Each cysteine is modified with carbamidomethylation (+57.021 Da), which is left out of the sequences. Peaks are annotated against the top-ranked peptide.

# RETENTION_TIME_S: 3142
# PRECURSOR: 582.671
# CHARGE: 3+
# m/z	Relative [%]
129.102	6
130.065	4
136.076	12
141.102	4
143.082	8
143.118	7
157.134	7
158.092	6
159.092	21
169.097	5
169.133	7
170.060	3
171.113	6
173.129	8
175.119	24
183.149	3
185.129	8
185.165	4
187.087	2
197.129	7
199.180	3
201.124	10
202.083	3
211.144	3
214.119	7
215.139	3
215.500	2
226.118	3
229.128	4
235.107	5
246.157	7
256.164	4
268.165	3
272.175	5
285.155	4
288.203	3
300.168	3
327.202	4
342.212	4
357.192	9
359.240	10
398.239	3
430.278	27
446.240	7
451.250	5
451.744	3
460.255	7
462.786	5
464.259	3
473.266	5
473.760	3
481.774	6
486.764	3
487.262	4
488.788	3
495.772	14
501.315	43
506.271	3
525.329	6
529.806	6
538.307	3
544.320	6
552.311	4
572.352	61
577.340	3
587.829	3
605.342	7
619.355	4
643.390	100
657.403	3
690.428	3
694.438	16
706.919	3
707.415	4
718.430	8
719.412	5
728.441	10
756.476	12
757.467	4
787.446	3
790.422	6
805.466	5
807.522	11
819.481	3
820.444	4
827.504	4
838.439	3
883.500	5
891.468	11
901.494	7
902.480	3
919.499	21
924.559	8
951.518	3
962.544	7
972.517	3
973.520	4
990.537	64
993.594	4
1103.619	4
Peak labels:
mz,ion
175.12,y1
246.16,y2
359.24,y3
430.28,y4
501.32,y5
572.35,y6
643.39,y7
756.48,y8
827.50,y9
201.12,b2
605.34,b6
718.43,b7
919.50,b9
460.26,b9^2
990.54,b10
495.77,b10^2
1103.62,b11
552.31,b11^2
587.83,b12^2
158.09,y1-17
229.13,y2-17
342.21,y3-17
787.45,b8-18
901.49,b9-18
902.48,b9-17
451.25,b9-18^2
451.74,b9-17^2
973.52,b10-17
486.76,b10-18^2
487.26,b10-17^2
173.13,a2
690.43,a7
962.54,a10
143.08,int(AA)
157.13,int(AL-28)
185.13,int(AL)
202.08,int(SN)
214.12,int(AAA)
256.16,int(ALA)
285.16,int(AAAA)
327.20,int(ALAA)
Top candidate: VTGPHLISNALAAAALAR
How sure: very high
Modifications: none; Chemical formula: C77H132N24O22; Calculated mass: 1744.9948 Da; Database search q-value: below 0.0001; Precursor neutral mass: 1744.991 Da

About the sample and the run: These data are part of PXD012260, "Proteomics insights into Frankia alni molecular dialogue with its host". The sample material stems from Frankia alni ACN14a. Cleaved with trypsin. Instrument = Q Exactive.